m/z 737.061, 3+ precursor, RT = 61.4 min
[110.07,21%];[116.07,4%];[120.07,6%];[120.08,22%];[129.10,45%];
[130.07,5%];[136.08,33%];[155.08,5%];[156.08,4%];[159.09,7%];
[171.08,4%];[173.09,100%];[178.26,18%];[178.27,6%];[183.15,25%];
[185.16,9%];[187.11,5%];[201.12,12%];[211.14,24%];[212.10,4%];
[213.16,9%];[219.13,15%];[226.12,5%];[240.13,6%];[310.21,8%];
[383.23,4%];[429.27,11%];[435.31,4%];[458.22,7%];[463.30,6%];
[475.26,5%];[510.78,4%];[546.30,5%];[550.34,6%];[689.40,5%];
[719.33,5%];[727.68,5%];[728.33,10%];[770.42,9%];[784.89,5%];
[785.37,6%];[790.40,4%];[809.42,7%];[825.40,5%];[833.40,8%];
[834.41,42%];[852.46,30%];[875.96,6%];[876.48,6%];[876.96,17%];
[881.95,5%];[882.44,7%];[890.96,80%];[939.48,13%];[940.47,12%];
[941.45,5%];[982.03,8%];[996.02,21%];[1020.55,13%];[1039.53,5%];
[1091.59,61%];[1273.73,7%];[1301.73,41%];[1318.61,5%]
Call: VILHSGSDMVQAERSGIPIVT - 0.99
Calculated monoisotopic mass: 2208.1573 Da | Intensity explained: 32% | Cleavages seen: 10 of 20 | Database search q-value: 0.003 | From protein: Complement C3 (C3, P01024) | Neutral mass: 2208.161 Da | Stretches of unproven order: V1-I2, L3-H4, G6-D8, M9-V10, Q11-G16
Peak annotations: 110.07 = imm(H) | 120.07 = y1 | 185.16 = a2 | 201.12 = y2-H2O | 213.16 = b2 | 219.13 = y2 | 310.21 = PIV internal | 429.27 = y4 | 435.31 = a4 | 463.30 = b4 | 550.34 = b5 | 809.42 = b8 | 834.41 = b16²⁺ | 881.95 = b17-H2O²⁺ | 882.44 = b17-NH3²⁺ | 890.96 = b17²⁺ | 939.48 = b18²⁺ | 996.02 = b19²⁺ | 1039.53 = b10

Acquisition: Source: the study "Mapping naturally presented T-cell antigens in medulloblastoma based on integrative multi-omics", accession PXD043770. Organism: Homo sapiens. Recorded for this sample: material: brain tumor tissue; clinical group: medulloblastoma; extract: HLA class II immunoprecipitation (Tü39 and L243). Prep note: protease digestion skipped. Setup: Orbitrap Fusion Lumos, HCD.